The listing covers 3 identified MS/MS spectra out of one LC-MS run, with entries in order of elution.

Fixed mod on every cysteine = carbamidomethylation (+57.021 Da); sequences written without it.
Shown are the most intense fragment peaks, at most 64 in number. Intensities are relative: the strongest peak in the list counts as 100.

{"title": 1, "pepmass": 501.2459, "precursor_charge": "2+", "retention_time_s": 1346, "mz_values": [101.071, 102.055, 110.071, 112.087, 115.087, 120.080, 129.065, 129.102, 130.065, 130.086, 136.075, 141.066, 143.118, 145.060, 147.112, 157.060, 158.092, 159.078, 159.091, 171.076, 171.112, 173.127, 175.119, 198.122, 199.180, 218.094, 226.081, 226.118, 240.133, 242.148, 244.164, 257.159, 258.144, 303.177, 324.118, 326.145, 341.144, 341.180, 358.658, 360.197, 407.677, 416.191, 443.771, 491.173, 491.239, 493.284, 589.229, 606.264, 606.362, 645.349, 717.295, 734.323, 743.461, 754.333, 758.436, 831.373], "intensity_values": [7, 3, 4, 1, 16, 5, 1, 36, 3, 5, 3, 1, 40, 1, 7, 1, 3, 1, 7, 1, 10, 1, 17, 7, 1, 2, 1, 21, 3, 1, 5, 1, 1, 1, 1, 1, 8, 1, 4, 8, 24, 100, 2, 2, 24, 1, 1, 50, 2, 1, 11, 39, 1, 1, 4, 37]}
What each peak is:
101.071 → immonium Q
112.087 → immonium R-NH3
143.118 → a2
158.092 → y1-NH3
171.112 → b2
175.119 → y1
198.122 → int(PQ-CO)
226.118 → int(PQ)
303.177 → y2
341.144 → int(PQD)
358.658 → y6-H2O(2+)
360.197 → y3
407.677 → y7-NH3(2+)
416.191 → y7(2+)
491.239 → y4
606.264 → y5
717.295 → y6-NH3
734.323 → y6
831.373 → y7
Candidate peptides:
1. GLPQDMGQR	confident, 99%
Intensity explained: 76% | Backbone bonds with an ion: 7 of 8 | Source protein: Polyamine-modulated factor 1-binding protein 1 (PMFBP1, Q8TBY8) | Position in protein: 981-989 | Taxon: Homo sapiens | Order not shown by the fragments: G1-L2

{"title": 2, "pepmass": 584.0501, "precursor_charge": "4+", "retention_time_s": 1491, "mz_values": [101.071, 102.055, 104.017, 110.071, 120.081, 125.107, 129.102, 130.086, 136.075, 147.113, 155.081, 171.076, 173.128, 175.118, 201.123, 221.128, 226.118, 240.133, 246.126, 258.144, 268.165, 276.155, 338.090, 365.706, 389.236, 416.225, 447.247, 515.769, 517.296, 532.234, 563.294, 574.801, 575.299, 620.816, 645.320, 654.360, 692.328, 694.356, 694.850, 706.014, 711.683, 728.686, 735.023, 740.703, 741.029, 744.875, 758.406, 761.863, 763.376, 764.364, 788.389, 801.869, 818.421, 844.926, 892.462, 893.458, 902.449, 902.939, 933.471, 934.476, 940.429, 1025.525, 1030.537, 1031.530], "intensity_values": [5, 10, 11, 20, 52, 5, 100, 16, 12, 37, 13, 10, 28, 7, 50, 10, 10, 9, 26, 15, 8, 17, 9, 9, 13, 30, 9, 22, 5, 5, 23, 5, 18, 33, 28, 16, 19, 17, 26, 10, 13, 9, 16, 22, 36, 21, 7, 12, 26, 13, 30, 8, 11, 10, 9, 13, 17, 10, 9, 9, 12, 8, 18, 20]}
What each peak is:
101.071 → immonium Q
102.055 → immonium E
110.071 → immonium H
120.081 → immonium F
129.102 → y1-H2O
130.086 → y1-NH3
147.113 → y1
173.128 → a2
201.123 → b2
258.144 → y2-H2O
276.155 → y2
389.236 → y3
447.247 → y7-NH3(2+)
517.296 → y4
620.816 → y10(2+)
645.320 → b6
654.360 → y5
694.356 → y11(2+)
711.683 → y18(3+)
740.703 → y19(3+)
744.875 → y12(2+)
758.406 → b7
788.389 → y13(2+)
844.926 → y14(2+)
893.458 → y15-H2O(2+)
902.449 → y15(2+)
1025.525 → y8
Candidate peptides:
1. LSSNKDISTFSQDQKHQIEK	confident, 99%
Intensity explained: 54% | Backbone bonds with an ion: 14 of 19 | Source protein: Fibrous sheath-interacting protein 2 (FSIP2, Q5CZC0) | Position in protein: 1085-1104 | Taxon: Homo sapiens | Order not shown by the fragments: S3-K5, S11-Q12, D13-K15

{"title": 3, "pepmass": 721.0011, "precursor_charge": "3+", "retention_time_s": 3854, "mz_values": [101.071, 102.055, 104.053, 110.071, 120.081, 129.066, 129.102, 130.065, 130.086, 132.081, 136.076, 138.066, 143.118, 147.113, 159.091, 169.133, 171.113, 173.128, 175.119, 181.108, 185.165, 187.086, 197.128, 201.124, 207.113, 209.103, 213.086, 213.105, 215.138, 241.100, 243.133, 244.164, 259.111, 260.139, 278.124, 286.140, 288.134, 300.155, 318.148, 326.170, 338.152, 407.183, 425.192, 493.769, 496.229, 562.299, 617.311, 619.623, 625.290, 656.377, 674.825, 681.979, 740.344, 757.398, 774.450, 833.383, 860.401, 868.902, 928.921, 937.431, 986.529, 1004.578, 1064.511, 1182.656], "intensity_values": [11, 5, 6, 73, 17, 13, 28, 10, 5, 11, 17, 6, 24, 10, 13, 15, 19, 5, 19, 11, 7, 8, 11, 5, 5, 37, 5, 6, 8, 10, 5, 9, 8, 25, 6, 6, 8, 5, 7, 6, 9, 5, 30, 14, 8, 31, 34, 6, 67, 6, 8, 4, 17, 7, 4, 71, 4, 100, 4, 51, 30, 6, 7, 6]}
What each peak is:
102.055 → immonium E
104.053 → immonium M
110.071 → immonium H
159.091 → immonium W
173.128 → int(IS-CO)
175.119 → y1
181.108 → int(HA-CO)
201.124 → int(IS)
209.103 → int(HA)
260.139 → a2
288.134 → b2
425.192 → b3
496.229 → b4
617.311 → y9(2+)
625.290 → y14(3+)
674.825 → y10(2+)
740.344 → y11(2+)
833.383 → y12(2+)
868.902 → y13(2+)
928.921 → y14-NH3(2+)
937.431 → y14(2+)
Candidate peptides:
1. TWHAWMDNIREWCISR	probable, 90%
Intensity explained: 58% | Backbone bonds with an ion: 7 of 15 | Source protein: Valine--tRNA ligase (VARS1, P26640) | Position in protein: 708-723 | Taxon: Homo sapiens | Order not shown by the fragments: T1-W2, N8-S15

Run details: The biological material was derived from Homo sapiens. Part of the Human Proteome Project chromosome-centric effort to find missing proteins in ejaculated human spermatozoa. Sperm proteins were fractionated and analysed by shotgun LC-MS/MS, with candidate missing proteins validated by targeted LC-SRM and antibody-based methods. Sample conditions: material: ejaculated spermatozoa. Proteolytic enzyme: trypsin. The data were collected using HCD fragmentation.